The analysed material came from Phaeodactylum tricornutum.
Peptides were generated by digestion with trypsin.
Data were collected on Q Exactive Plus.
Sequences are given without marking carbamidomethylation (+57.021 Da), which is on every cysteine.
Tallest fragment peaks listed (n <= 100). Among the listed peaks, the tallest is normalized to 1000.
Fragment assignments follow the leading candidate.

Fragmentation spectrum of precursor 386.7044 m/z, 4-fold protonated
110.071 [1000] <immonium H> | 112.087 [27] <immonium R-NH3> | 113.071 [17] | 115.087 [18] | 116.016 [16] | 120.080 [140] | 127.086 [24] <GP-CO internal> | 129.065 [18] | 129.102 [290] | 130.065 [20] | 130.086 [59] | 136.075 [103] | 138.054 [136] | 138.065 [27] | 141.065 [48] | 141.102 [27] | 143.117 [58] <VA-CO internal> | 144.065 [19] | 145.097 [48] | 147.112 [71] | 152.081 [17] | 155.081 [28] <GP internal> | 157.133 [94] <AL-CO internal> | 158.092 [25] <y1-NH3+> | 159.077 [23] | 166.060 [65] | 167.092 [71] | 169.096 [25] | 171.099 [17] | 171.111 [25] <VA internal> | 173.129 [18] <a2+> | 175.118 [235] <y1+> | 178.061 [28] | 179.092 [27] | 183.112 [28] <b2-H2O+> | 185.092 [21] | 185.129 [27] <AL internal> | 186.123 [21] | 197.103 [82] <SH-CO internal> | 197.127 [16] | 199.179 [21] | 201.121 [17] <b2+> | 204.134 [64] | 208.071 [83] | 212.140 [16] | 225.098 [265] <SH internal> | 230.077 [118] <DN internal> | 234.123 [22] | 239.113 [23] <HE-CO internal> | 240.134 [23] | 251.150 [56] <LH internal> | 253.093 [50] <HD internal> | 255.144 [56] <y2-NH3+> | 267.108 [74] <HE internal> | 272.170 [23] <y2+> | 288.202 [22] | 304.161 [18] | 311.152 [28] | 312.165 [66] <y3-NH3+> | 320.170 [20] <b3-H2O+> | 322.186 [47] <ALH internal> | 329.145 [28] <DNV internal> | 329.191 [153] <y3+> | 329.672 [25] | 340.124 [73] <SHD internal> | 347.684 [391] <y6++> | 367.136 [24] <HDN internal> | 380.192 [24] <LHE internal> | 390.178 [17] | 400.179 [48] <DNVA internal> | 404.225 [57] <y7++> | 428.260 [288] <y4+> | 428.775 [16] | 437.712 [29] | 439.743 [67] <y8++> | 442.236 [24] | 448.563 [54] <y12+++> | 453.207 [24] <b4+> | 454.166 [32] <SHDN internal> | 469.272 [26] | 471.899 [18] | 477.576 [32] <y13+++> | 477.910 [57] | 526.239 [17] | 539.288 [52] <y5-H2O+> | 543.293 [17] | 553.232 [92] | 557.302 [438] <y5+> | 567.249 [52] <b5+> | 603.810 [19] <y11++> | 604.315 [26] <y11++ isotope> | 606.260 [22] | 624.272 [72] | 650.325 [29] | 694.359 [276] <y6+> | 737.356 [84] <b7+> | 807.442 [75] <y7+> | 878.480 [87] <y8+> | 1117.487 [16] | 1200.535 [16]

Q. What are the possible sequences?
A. {"ISHDNVALHEVGPR": "99%"}